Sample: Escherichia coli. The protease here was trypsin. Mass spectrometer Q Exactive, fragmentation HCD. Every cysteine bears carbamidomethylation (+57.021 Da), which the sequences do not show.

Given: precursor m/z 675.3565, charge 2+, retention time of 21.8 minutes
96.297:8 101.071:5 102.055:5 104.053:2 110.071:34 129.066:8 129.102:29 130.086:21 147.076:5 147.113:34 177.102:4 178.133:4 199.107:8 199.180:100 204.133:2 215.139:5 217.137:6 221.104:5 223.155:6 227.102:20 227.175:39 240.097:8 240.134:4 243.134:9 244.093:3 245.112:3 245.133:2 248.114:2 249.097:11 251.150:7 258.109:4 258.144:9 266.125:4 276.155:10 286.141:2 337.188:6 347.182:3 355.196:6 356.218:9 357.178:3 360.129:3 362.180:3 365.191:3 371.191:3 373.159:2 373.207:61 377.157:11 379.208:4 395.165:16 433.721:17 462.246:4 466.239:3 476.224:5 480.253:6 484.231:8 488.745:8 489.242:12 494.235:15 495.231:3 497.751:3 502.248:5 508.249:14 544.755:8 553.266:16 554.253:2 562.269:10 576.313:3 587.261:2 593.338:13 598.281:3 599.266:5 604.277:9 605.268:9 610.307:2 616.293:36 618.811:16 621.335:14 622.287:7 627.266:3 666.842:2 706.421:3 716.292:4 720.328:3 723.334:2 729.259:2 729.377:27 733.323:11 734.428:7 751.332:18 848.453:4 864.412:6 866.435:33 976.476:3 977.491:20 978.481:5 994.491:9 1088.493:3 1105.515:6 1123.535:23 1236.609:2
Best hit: IIEQHINEPEK (confident)
Modifications: none | Chemical formula: C59H96N16O20 | Calculated monoisotopic mass: 1348.6987 Da | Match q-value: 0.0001 | From protein: Tryptophan synthase alpha chain (trpA, P0A877) | Position in protein: 240-250 | Neutral mass: 1348.698 Da | Order taken from the database: none
Fragment annotation: 101.071 is imm(Q) | 102.055 is imm(E) | 110.071 is imm(H) | 129.102 is y1-18 | 130.086 is y1-17 | 147.113 is y1 | 199.107 is internal EP-28 | 199.180 is a2 | 215.139 is internal IE-28 | 223.155 is internal HI-28 | 227.102 is internal EP | 227.175 is b2 | 240.097 is internal EQ-18 | 243.134 is internal IE | 244.093 is internal NE | 251.150 is internal HI | 258.109 is internal EQ | 258.144 is y2-18 | 266.125 is internal QH | 276.155 is y2 | 355.196 is y3-18 | 356.218 is b3 | 357.178 is internal INE | 365.191 is y6(2+) | 371.191 is internal IEQ | 373.207 is y3 | 377.157 is internal EQH-18 | 379.208 is internal QHI | 395.165 is internal EQH | 433.721 is y7(2+) | 480.253 is b8-18(2+) | 488.745 is y8-18(2+) | 494.235 is internal HINE | 497.751 is y8(2+) | 502.248 is y4 | 508.249 is internal IEQH | 553.266 is y9-18(2+) | 562.269 is y9(2+) | 593.338 is a5 | 598.281 is y5-18 | 599.266 is y5-17 | 616.293 is y5 | 618.811 is y10(2+) | 621.335 is b5 | 666.842 is prec-17(2+) | 729.377 is y6 | 848.453 is b7 | 866.435 is y7 | 976.476 is y8-18 | 994.491 is y8 | 1105.515 is y9-18 | 1123.535 is y9 | 1236.609 is y10